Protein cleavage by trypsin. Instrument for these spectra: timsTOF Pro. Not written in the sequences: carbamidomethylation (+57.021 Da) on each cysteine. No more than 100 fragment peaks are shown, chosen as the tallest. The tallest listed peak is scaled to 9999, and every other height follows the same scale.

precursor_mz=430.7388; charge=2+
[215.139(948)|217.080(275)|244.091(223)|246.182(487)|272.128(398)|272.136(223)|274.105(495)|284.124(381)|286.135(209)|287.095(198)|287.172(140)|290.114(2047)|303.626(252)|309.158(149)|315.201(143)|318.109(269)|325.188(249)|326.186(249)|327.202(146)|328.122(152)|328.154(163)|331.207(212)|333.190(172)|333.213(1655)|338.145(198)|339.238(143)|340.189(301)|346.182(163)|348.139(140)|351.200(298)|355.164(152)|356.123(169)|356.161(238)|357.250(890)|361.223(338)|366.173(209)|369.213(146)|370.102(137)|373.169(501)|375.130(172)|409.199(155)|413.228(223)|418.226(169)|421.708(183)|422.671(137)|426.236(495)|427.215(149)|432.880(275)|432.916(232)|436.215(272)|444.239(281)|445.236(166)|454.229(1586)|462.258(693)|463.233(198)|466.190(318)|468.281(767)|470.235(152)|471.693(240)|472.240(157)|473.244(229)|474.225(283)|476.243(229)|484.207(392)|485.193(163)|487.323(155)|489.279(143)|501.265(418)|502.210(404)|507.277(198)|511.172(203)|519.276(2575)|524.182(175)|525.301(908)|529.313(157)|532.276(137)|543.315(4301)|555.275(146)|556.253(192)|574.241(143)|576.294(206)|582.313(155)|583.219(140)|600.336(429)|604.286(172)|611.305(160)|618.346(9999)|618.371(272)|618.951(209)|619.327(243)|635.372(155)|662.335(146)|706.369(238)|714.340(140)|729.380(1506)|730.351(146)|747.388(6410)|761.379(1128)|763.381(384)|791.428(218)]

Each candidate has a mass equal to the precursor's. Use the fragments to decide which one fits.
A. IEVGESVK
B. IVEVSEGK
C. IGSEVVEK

Answer: A
Matched ions (b and y): 6 for A, 2 for B and 1 for C.

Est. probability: 0.99
Peak annotations:
618.35 y6
747.39 y7
519.28 y5
333.21 y3
729.38 y7-H2O
215.14 a2
462.26 y4
373.17 internal VGES
274.11 internal GES
246.18 y2
600.34 y6-H2O
501.27 y5-H2O
217.08 internal ES
315.20 y3-H2O